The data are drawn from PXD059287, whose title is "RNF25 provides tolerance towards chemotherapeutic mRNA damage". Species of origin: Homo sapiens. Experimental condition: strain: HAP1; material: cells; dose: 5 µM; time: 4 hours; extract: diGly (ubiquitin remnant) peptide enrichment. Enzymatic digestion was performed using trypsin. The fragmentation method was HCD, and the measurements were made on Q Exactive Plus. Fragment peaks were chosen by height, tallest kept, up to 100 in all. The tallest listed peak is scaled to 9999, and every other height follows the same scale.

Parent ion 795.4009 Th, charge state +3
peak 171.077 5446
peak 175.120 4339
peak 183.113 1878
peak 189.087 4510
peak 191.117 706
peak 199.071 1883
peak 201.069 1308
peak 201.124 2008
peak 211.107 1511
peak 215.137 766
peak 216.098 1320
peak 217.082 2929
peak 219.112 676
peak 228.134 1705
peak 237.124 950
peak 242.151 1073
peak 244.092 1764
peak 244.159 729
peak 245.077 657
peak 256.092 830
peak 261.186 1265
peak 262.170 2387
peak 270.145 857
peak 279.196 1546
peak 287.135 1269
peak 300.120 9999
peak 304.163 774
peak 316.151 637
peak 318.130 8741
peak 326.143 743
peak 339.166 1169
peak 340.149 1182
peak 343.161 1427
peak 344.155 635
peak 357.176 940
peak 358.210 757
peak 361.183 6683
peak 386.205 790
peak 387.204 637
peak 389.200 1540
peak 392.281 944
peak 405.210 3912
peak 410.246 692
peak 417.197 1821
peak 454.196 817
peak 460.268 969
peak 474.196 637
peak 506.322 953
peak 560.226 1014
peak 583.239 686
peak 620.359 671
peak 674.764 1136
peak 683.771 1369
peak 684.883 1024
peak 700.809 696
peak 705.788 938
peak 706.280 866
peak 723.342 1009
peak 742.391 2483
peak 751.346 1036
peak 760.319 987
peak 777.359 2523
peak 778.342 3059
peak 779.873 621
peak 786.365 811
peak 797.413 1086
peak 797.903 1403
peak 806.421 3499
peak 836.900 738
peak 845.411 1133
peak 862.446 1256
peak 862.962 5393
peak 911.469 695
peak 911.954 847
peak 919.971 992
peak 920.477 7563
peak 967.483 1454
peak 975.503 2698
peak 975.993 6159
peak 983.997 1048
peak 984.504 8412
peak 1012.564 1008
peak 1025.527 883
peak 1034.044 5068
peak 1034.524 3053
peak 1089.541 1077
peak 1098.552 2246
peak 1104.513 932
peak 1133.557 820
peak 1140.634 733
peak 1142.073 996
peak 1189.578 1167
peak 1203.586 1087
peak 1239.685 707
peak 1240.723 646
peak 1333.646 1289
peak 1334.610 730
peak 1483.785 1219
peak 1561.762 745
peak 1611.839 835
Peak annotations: b(3)-H2O 300.120 | b(3) 318.130 | y(16)++ 984.504 | y(15)++ 920.477 | y(16)-NH3++ 975.993 | b(2)-H2O 171.077 | y(14)++ 862.962 | y(17)++ 1034.044 | b(2) 189.087 | y(13)++ 806.421 | internal SE 217.082 | y(16)-H2O++ 975.503 | y(12)++ 742.391 | y(2)-NH3 262.170 | y(18)++ 1098.552 | internal SE-H2O 199.071 | b(4) 417.197 | internal QD 244.092 | internal VQ 228.134 | y(2) 279.196 | internal VQD 343.161 | y(13)-NH3++ 797.903 | internal NT 216.098 | y(2)-H2O 261.186 | y(12) 1483.785 | internal EVQ-H2O 339.166 | y(13)-H2O++ 797.413 | y(18)-H2O++ 1089.541 | internal LQ 242.151 | y(11)++ 684.883 | y(8) 1012.564 | y(19)++ 1142.073 | y(4) 506.322 | y(3) 392.281 | internal EVQ 357.176 | y(17)-NH3++ 1025.527 | y(15)-NH3++ 911.954 | y(13) 1611.839 | y(19)-NH3++ 1133.557 | y(9) 1140.634 | y(10) 1239.685 | y(15)-H2O++ 911.469 | y(10)++ 620.359 | internal DE 245.077 | internal SEV 316.151
Putative IDs:
1) TSEVQDLQDEVQR[Label:13C(6)]ENTNLQK[Label:2H(4)] [confident]
PTMs: a heavy SILAC label on R13 and a SILAC label on K20
Formula: C90[13C]6H156[2H]4N30O40
Monoisotopic mass: 2383.1860 Da
Precursor mass error: -2.2 ppm
Matched intensity: 61%
Backbone bonds with an ion: 15 of 19
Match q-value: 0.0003
Neutral mass: 2383.181 Da
Residues the ladder does not order: R13-T16, Q19-K20